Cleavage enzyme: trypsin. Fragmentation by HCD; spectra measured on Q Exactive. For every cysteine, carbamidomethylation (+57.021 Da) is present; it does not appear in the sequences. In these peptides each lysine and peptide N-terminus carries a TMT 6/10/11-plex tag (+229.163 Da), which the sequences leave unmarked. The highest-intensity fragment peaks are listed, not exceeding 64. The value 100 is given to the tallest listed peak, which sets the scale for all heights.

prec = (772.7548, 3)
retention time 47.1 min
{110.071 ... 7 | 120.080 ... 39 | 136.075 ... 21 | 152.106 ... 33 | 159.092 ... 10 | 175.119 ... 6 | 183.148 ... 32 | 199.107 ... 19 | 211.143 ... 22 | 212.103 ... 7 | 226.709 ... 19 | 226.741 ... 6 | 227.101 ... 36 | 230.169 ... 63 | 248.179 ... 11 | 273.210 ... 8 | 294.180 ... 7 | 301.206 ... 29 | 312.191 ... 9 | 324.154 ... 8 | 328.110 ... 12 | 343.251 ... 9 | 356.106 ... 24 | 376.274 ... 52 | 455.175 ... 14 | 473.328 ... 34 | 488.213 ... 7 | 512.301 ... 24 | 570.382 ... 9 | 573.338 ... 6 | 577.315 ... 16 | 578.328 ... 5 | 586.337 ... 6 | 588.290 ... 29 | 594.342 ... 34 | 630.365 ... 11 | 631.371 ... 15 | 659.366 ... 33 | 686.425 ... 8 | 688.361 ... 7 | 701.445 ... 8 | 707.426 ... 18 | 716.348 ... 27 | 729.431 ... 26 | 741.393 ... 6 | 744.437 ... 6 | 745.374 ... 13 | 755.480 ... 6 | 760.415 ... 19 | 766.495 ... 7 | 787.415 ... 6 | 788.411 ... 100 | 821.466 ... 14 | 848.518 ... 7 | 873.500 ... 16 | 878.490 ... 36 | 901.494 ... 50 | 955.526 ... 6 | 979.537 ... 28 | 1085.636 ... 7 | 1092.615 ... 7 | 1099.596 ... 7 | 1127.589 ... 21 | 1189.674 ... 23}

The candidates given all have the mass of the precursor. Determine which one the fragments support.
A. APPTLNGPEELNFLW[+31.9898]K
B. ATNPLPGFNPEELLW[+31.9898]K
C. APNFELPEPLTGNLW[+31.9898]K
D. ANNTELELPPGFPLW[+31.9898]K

APNFELPEPLTGNLW[+31.9898]K (C).

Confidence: highly likely, 90%
Fragment annotation: 376.274 is y1, 594.342 is y2, 707.426 is y3, 821.466 is y4, 878.490 is y5, 979.537 is y6, 1092.615 is y7, 1189.674 is y8, 301.206 is b1, 512.301 is b3, 659.366 is b4, 788.411 is b5, 901.494 is b6, 1127.589 is b8, 577.315 is y2-NH3, 586.337 is y8-H2O(2+), 273.210 is a1, 631.371 is a4, 760.415 is a5, 873.500 is a6, 1099.596 is a8, 183.148 is int. LP-CO, 199.107 is int. PE-CO, 211.143 is int. LP, 212.103 is int. PN, 227.101 is int. PE, 294.180 is int. PLT-H2O, 312.191 is int. PLT, 324.154 is int. PEP, 488.213 is int. PNFE, 120.080 is imm. F, 159.092 is imm. W, 230.169 is whole tag, 578.328 is y2-NH3 iso1